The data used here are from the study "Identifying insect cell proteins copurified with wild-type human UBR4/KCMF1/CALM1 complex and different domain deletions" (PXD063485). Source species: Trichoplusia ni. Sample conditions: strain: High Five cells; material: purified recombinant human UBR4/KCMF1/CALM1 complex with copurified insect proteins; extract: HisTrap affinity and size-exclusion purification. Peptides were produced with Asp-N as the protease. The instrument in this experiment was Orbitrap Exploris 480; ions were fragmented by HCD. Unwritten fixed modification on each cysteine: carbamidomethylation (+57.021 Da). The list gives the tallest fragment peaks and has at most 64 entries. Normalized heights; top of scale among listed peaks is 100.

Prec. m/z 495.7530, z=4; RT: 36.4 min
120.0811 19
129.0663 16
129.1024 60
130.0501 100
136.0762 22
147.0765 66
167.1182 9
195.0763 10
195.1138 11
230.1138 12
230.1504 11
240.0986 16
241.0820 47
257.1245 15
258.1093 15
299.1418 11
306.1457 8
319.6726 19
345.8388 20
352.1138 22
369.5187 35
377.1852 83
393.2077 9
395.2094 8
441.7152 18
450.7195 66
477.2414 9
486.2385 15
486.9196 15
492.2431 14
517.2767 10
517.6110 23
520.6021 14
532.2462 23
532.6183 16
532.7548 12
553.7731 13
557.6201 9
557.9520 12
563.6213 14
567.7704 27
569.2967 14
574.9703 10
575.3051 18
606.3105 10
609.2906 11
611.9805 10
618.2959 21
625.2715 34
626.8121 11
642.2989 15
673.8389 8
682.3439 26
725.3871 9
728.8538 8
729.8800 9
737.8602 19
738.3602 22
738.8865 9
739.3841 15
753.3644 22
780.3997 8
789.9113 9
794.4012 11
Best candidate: DSREHKFYATKITQQQ (0.99)
Modified residues: none | Chemical formula: C86H134N26O28 | Monoisotopic mass: 1978.9861 Da | Error: -1.6 ppm | Backbone bonds with an ion: 10 of 15 | Protein: Titin isoform X1 (LOC113495447, A0A7E5VNR1) | Location: 4403-4418 | Species: Trichoplusia ni | Precursor neutral mass: 1978.983 Da | Order not shown by the fragments: D1-H5, T13-Q14
Matched peaks:
120.0811	Imm-F
129.0663	y1-H2O
130.0501	y1-NH3
136.0762	Imm-Y
147.0765	y1
230.1138	int. TQ
230.1504	int. TK
257.1245	y2-H2O
258.1093	y2-NH3
377.1852	b6^2
441.7152	b7-H2O^2
450.7195	b7^2
486.2385	y4-H2O
532.2462	b8^2
567.7704	b9^2
569.2967	b14^3
609.2906	b10-H2O^2
611.9805	b15^3
618.2959	b10^2
625.2715	b5
673.8389	b11-NH3^2
682.3439	b11^2
729.8800	b12-H2O^2
738.8865	b12^2
739.3841	b12^2 isotope
753.3644	b6
780.3997	b13-H2O^2